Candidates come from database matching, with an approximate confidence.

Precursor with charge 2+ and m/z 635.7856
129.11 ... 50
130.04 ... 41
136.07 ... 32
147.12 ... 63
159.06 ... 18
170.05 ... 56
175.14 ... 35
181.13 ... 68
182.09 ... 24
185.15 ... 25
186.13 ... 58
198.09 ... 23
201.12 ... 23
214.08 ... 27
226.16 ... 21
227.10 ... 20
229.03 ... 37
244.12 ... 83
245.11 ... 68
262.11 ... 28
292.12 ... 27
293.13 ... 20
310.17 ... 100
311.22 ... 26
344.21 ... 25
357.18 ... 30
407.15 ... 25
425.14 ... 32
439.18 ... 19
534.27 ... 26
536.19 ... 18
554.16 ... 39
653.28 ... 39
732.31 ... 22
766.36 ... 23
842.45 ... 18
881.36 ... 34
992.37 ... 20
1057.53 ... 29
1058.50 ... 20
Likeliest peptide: NM[+15.9949]QDLVEDYK
How sure: 0.99
Mods: oxidation on M2
Intensity explained: 44%
Peak assignments: y(1)-H2O (129.11), imm Y (136.07), y(1) (147.12), b(2)-H2O (244.12), b(2) (262.11), y(2)-H2O (292.12), y(2) (310.17), y(3)-H2O (407.15), y(3) (425.14), y(4)-H2O (536.19), y(4) (554.16), y(5) (653.28), y(6) (766.36), y(7) (881.36), y(8)-NH3 (992.37)

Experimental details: Organism: Mus musculus. MS instrument: Orbitrap Fusion Lumos. Fragments were measured at unit resolution, so match them within 0.5 m/z.